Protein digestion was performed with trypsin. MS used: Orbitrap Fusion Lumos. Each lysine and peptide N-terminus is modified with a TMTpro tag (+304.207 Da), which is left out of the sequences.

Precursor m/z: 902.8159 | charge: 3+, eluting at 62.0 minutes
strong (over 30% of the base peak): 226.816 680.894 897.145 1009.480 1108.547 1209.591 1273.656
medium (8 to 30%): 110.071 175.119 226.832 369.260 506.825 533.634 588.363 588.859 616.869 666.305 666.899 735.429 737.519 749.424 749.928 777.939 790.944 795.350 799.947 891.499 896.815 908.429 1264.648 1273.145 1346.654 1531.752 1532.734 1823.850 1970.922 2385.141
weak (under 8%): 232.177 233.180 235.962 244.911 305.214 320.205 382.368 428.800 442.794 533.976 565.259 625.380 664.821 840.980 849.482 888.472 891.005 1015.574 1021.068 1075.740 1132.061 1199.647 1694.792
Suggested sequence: KFQYGQHTVTLETGMMAR (confidence 0.99)
PTMs: only the fixed ones
Elemental formula: C107[13C]14H194N28[15N]4O33S2
Calculated mass: 2705.4279 Da
Bond coverage: 14 of 17
Neutral mass: 2705.426 Da
Residues the ladder does not order: G14-A17
What each peak is:
- y1, 175.119
- y5, 565.259
- y6, 666.305
- y7, 795.350
- y8, 908.429
- y9, 1009.480
- y10, 1108.547
- y11, 1209.591
- y12, 1346.654
- y14, 1531.752
- y15, 1694.792
- b1, 737.519
- b1^2, 369.260
- b2^2, 442.794
- b3^2, 506.825
- b4^2, 588.363
- b5^2, 616.869
- b6^2, 680.894
- b7^2, 749.424
- b8^2, 799.947
- b9^2, 849.482
- b12^2, 1021.068
- y12-H2O^2, 664.821
- b8-H2O^2, 790.944
- b9-NH3^2, 840.980
- b10-H2O^2, 891.005
- b10-NH3^2, 891.499
- p-H2O^3, 896.815
- p-NH3^3, 897.145
- imm H, 110.071
- cleaved tag, 305.214
- b4^2 M+1, 588.859
- b7^2 M+1, 749.928